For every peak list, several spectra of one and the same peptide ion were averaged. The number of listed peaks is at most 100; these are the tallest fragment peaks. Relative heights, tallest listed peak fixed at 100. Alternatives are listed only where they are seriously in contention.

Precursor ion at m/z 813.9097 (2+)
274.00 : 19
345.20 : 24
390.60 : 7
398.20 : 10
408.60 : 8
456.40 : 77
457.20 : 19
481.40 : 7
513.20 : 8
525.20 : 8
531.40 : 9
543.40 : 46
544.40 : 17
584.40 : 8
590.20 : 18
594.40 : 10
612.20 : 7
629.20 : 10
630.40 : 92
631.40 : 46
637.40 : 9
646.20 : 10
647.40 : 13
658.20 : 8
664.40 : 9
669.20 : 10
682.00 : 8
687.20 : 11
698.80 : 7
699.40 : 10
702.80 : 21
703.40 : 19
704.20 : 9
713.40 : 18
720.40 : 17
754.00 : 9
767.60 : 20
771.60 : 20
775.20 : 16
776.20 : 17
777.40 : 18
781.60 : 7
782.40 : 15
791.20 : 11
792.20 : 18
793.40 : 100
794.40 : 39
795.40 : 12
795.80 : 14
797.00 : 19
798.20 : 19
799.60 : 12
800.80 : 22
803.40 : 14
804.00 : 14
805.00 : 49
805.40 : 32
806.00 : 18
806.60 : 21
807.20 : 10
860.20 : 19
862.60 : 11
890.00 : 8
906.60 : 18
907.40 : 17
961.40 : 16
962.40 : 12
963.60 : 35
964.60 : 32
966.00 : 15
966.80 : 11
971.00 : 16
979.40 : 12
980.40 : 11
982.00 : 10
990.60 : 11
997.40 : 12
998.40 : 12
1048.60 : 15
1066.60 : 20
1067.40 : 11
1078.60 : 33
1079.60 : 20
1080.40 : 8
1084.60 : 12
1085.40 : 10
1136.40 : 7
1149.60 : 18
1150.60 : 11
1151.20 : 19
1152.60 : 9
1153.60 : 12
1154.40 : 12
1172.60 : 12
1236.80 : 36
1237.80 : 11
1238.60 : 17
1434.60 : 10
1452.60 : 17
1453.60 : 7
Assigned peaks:
  456.40 y4
  457.20 y4 13C
  531.40 b6-H2O
  543.40 y5
  544.40 y5 13C
  630.40 y6
  631.40 y6 13C
  664.40 b7
  703.40 b8-H2O
  793.40 y7
  794.40 y7 13C
  805.00 prec-H2O²⁺
  906.60 y8
  963.60 y9
  1066.60 b11-H2O
  1067.40 b11-H2O 13C
  1078.60 y10
  1079.60 y10 13C
  1084.60 b11
  1085.40 b11 13C
  1149.60 y11
  1150.60 y11 13C
  1153.60 b12-H2O
  1236.80 y12
  1237.80 y12 13C
Best match: FGSVSADGLYSSPALR, 0.99
Modifications: none
Formula: C72H111N19O24
Calculated mass: 1625.8049 Da
Intensity explained: 43%
Backbone bonds with an ion: 9 of 15
Residues whose order the peaks leave open: F1-V4, P13-R16

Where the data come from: Taxonomy: Danio rerio. Fragmentation | CID. The fragment scans are low resolution (about ±0.5 m/z).